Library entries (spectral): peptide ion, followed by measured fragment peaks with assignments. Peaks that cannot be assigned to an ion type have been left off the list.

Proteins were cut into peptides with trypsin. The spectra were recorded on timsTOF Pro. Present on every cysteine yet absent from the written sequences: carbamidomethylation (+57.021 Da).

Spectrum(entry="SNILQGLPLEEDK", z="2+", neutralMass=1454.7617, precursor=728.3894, Mz=[227.175,315.167,373.174,391.183,400.255,428.254,469.230,502.219,520.221,571.313,596.308,719.878,730.361,843.447,900.467,1010.521,1011.500,1028.525,1141.610], RelativeIntensity=[3,29,6,5,3,10,6,2,10,6,8,3,100,13,71,2,23,54,51], ann=["internal IL","b3","y3-H2O","y3","a4","b4","internal PLEE","y4-H2O","y4","y10(2+)","b6-NH3","precursor-NH3(2+)","y6","y7","y8","y9-H2O","y9-NH3","y9","y10"])
Match confidence: 99%